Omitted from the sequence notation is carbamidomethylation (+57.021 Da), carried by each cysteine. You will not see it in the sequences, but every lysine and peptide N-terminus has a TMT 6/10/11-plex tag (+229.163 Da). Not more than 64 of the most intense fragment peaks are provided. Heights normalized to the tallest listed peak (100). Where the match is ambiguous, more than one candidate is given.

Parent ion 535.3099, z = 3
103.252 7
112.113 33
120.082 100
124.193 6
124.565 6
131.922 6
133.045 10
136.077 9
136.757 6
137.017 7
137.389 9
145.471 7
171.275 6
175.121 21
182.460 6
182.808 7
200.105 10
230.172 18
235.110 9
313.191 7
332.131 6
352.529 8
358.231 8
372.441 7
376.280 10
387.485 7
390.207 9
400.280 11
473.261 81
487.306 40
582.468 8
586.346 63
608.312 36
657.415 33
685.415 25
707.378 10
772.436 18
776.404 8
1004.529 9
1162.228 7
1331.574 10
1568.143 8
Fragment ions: 175.121 = y1 +R | 487.306 = y4 +AQI | 657.415 = y6 +GI | 772.436 = y7 +D | 358.231 = b1 +Q | 473.261 = b2 +D | 586.346 = b3 +I | 685.415 = b4 +V | 1004.529 = b7 +FDG | 200.105 = internal AQ | 313.191 = internal IAQ | 120.082 = Imm-F | 230.172 = cleaved tag
Candidate sequences: {"QDIVFDGIAQIR": "99%"}
PTMs: only the fixed ones
Elemental formula: C69[13C]4H119N18[15N]O21
Share of listed intensity explained: 61%
From protein: 72 kDa type IV collagenase (Mmp2, P33434)
Residues: 473-484
Neutral mass: 1602.908 Da

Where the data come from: Topical application of a cactus (Notocactus ottonis) cell extract, minoxidil (positive control) or vehicle was tested for hair growth in mice. Back skin was sampled at 1, 2 and 3 weeks for TMT-based proteomics. Experimental condition: organism: Mus musculus; material: skin; treatment: vehicle (propylene glycol, ethanol, water); time: 1 week; fraction: 4. Proteins were proteolysed with trypsin. Which instrument and fragmentation? Q Exactive and HCD.